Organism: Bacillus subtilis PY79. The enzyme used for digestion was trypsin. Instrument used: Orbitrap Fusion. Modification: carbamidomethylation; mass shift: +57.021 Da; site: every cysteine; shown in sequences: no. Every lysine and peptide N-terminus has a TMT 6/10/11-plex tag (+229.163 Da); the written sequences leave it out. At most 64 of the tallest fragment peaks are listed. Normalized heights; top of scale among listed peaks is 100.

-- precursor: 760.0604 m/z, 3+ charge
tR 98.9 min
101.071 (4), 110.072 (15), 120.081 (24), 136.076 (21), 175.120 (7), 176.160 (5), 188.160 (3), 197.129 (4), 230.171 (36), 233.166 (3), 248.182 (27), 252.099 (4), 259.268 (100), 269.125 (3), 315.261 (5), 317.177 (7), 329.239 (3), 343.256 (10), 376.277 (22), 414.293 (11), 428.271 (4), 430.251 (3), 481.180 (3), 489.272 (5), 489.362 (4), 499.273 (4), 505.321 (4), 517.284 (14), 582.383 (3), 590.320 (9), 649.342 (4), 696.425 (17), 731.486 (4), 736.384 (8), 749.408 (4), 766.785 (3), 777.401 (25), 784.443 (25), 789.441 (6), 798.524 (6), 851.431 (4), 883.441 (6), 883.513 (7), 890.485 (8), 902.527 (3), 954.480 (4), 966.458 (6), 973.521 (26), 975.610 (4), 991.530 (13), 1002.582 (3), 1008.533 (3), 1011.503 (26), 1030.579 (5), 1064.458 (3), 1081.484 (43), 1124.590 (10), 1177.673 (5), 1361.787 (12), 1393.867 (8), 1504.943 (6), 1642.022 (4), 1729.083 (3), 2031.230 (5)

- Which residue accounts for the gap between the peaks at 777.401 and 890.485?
  The match is leucine or isoleucine (L/I): gap 113.084, residue mass 113.084.

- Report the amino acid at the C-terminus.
  Arginine, i.e. R.

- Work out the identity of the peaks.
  {"230.171": "cleaved tag", "1011.503": "y_9", "973.521": "b_7-H2O", "777.401": "b_5", "120.081": "Imm-F", "136.076": "Imm-Y", "517.284": "b_3", "991.530": "b_7", "1124.590": "y_10", "890.485": "b_6", "175.120": "y_1", "883.441": "y_7", "749.408": "a_5", "101.071": "Imm-Q", "499.273": "b_3-H2O", "954.480": "y_8", "649.342": "y_5", "430.251": "b_2"}

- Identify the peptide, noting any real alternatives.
  - EASPYLTYLGAFSFQAQR 0.99

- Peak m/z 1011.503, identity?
  What appears at m/z 1011.503 is y_9, namely the last 9 residues (GAFSFQAQR), charge 1+.

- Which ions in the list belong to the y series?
  y1, y5, y7, y8, y9 and y10.

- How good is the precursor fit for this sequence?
  The m/z calculates to 760.0617, so the error is -1.7 ppm.